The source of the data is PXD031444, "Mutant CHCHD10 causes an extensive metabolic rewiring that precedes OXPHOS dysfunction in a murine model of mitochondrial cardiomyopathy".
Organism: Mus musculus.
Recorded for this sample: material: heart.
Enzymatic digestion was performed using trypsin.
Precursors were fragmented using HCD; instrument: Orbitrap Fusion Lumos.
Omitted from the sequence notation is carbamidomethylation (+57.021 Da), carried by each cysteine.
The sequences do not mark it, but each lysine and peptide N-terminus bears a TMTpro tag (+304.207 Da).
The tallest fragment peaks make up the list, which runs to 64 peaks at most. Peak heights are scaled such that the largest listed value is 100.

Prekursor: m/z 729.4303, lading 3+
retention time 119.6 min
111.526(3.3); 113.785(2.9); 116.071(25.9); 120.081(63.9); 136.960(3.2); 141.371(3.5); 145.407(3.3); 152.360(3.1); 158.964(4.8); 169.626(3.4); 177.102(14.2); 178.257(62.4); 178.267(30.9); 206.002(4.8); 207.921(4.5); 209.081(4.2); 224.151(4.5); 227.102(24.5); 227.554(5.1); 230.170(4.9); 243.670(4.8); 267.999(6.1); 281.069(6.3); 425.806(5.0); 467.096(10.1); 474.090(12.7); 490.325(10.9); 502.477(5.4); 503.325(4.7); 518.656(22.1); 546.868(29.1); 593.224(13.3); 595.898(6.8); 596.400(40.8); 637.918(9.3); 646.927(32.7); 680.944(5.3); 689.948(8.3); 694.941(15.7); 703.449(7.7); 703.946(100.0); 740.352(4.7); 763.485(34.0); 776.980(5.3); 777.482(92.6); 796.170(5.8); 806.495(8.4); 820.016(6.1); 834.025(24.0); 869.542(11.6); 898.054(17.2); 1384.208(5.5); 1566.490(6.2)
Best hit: LKEIVTNFLAGFEP
Certainty: 99%
Mods: only the fixed ones | Formula: C91[13C]14H166N18[15N]4O27 | Error: +2.1 ppm | Intensity explained: 59% | Protein: ATP synthase F(1) complex subunit alpha, mitochondrial (Atp5f1a, Q03265) | Taxon: Mus musculus | Precursor neutral mass: 2185.269 Da | Stretches of unproven order: L1-K2, F12-E13
Assigned peaks: 116.071: y1 | 425.806: b2++ | 490.325: b3++ | 546.868: b4++ | 596.400: b5++ | 646.927: b6++ | 703.946: b7++ | 777.482: b8++ | 834.025: b9++ | 869.542: b10++ | 898.054: b11++ | 227.102: y2-H2O | 637.918: b6-H2O++ | 694.941: b7-H2O++ | 120.081: imm(F)